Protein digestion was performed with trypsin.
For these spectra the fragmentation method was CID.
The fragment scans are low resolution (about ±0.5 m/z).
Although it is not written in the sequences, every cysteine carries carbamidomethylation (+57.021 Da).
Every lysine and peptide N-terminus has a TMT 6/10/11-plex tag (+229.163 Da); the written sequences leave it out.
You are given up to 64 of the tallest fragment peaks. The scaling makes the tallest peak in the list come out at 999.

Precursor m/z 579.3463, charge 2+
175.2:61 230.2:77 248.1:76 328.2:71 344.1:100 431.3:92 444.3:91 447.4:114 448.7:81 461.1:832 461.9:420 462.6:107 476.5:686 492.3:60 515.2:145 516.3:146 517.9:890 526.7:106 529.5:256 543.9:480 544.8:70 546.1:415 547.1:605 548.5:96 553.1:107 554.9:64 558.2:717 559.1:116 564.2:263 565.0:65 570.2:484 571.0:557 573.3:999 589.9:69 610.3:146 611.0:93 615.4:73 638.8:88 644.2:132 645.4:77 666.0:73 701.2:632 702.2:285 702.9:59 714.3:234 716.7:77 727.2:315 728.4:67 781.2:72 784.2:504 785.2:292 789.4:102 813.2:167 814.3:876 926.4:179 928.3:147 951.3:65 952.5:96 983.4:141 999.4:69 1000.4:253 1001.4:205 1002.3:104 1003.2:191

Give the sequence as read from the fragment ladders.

The precursor is at m/z 579.3463, its charge is 2+, and its neutral mass is 1156.678 Da.

Starting from water plus a proton (19.018), the y series reads from the C-terminus:
y1 175.2: +156.2 = R
y(n) 444.3: +269.1 = a gap consistent with L/I + R
y(n) 727.2: +282.9 = a gap consistent with P + W
y(n) 814.3: +87.1 = S
The gap from the last y ion to the whole peptide (MH+) is 343.4, which corresponds to N with the terminal +229.16

b ions: N-terminus first, starting mass one proton (1.007):
b1 344.1: +343.1 = N with the terminal +229.16
b(n) 714.3: +370.2 = an unread stretch
b(n) 813.2: +98.9 = V
b(n) 926.4: +113.2 = L/I
b(n) 983.4: +57.0 = G
Remainder from the last b ion to MH+ minus water: 156.3 = R

These singly charged ions give only part of the sequence: NS<gap 282.9>VLGR. L is written for L/I.

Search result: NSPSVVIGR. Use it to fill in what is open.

PSV accounts for the 282.9 gap (calc. 283.153).
The peptide's calculated mass is 1156.677 Da.

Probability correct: 99%
Annotation:
175.2: y1
328.2: y3-NH3
344.1: b1
444.3: y4
570.2: prec-H2O(2+)
714.3: b5
727.2: y7
813.2: b6
814.3: y8
926.4: b7
983.4: b8